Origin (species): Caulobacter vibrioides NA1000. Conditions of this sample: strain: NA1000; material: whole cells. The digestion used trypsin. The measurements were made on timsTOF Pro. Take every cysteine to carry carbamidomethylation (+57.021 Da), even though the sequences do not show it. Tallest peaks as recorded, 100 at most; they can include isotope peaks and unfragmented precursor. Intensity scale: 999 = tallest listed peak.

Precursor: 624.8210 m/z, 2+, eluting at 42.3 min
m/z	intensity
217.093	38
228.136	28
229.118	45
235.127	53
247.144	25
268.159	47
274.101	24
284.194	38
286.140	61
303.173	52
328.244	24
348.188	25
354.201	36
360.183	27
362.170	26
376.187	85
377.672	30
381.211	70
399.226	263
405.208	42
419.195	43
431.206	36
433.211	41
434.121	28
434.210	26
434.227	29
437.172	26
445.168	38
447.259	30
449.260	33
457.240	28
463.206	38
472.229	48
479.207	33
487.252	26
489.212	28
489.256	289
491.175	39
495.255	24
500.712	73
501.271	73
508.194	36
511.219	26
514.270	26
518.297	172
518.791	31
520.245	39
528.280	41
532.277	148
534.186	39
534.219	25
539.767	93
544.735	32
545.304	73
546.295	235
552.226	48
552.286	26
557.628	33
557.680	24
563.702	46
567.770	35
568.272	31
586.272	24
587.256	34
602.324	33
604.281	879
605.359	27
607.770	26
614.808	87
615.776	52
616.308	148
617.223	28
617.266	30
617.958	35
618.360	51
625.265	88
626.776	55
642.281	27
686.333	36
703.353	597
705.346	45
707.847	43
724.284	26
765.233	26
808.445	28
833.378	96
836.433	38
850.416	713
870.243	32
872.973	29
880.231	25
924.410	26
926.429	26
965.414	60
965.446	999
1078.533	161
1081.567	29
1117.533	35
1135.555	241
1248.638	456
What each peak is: 303.173 (y2 +QR) | 489.256 (y3 +W) | 604.281 (y4 +D) | 703.353 (y5 +V) | 850.416 (y6 +F) | 965.446 (y7 +D) | 1078.533 (y8 +I) | 539.767 (y8^2) | 1135.555 (y9 +G) | 284.194 (b3 +LGI) | 399.226 (b4 +D) | 546.295 (b5 +F) | 472.229 (y3-17) | 586.272 (y4-18) | 587.256 (y4-17) | 686.333 (y5-17) | 833.378 (y6-17) | 1117.533 (y9-18) | 381.211 (b4-18) | 528.280 (b5-18) | 518.297 (a5) | 616.308 (precursor-17^2) | 1248.638 (precursor) | 229.118 (internal ID) | 247.144 (internal FV) | 286.140 (internal GID) | 362.170 (internal DFV) | 376.187 (internal IDF) | 433.211 (internal GIDF) | 434.210 (internal GIDF M+1)
Proposed peptide: LGIDFVDWQR, almost certain
Elemental formula: C58H85N15O16
Precursor mass error: -1.9 ppm
Protein's organism: Caulobacter vibrioides
Neutral mass: 1247.627 Da
Order not shown by the fragments: Q9-R10